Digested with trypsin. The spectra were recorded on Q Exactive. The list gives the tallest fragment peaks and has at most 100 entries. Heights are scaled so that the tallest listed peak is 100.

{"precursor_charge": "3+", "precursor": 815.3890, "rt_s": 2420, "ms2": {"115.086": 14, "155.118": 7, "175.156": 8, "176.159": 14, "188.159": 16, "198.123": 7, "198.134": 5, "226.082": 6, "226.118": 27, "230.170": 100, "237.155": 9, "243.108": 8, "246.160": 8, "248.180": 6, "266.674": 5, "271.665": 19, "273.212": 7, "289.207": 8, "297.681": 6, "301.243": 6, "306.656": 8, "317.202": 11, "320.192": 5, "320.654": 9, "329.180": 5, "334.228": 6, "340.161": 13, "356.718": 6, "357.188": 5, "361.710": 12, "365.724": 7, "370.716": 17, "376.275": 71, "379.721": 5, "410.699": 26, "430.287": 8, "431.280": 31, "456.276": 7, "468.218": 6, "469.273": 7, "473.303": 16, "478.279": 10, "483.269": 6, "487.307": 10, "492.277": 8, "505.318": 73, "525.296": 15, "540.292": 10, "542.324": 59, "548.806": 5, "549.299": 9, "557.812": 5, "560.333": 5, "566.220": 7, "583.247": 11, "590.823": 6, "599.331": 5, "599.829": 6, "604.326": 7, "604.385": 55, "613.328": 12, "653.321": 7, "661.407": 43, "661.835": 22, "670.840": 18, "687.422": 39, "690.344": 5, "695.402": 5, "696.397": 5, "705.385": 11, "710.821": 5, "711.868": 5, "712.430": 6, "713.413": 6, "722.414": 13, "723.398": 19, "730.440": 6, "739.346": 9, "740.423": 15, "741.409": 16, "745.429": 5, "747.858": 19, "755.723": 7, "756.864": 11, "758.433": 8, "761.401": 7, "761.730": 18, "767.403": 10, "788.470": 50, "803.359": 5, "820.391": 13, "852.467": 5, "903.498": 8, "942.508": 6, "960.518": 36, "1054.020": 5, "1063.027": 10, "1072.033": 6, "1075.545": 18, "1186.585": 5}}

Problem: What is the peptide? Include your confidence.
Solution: [+229.1629]-SRS[+79.9663]PTPQNQDGDTM[+15.9949]VEK[+229.1629]
Match probability: 98%
Alternatives: none

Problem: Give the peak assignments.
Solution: 230.170 cleaved tag; 237.155 b2(2+); 271.665 b3-H3PO4(2+); 289.207 a1; 317.202 b1; 320.192 b4-H3PO4(2+); 320.654 b3(2+); 340.161 PQN internal; 370.716 b5-H3PO4(2+); 376.275 y1; 410.699 b5-H2O(2+); 456.276 b2-NH3; 468.218 PQNQ internal; 473.303 b2; 483.269 b7-H3PO4(2+); 487.307 y2-H2O; 505.318 y2; 540.292 b8-H3PO4(2+); 542.324 b3-H3PO4; 583.247 PQNQD internal; 604.326 b9-H3PO4(2+); 604.385 y3; 661.835 b10-H3PO4(2+); 687.422 y4-CH4SO; 690.344 b11-H3PO4(2+); 710.821 b10(2+); 740.423 b5-H3PO4; 747.858 b12-H3PO4(2+); 788.470 y5-CH4SO; 820.391 b5-H2O; 852.467 y5; 903.498 y6-CH4SO; 960.518 y7-CH4SO; 1075.545 y8-CH4SO